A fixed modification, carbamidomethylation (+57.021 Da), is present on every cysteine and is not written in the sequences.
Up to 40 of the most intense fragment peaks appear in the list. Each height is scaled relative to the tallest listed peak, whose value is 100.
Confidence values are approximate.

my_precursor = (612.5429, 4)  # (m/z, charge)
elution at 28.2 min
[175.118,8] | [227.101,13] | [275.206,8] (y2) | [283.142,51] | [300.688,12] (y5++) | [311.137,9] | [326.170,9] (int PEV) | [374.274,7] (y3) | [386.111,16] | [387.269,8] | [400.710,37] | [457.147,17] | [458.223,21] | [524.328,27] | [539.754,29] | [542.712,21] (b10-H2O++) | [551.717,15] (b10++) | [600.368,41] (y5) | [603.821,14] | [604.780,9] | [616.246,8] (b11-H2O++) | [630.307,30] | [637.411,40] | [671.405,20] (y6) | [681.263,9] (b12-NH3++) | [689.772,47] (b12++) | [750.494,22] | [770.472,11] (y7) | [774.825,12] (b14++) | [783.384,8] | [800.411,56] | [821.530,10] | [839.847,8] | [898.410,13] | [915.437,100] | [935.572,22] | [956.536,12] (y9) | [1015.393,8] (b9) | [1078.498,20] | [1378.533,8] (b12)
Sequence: NGYHGDHAYSFEIGEVAPEVKK
Match confidence: 90%
Other possibilities: none found
Formula: C110H159N29O35; Calculated monoisotopic mass: 2446.1553 Da; Precursor mass error: -5.2 ppm; Cleavages seen: 10 of 21; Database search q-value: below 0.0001; Source protein: Methionine aminopeptidase (map, A5FJ24); Residues the ladder does not order: N1-Y9, F11-E12, P18-E19
Likely co-fragmented peptide: ECNAIIHVLR, charge 2, m/z 612.83; its peaks: y1 175.118, y3 387.269, y4 524.328, y5 637.411, y6 750.494, y7 821.530, y8 935.572

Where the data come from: This one is from Flavobacterium johnsoniae UW101. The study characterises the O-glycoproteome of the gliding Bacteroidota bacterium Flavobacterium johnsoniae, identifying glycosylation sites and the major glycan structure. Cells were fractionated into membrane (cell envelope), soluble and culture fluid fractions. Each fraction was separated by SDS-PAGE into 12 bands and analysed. Sample conditions: strain: UW101; material: soluble fraction; extract: SDS-PAGE gel bands, trypsin digest. Digested with trypsin. Spectrometer: Orbitrap Fusion Lumos.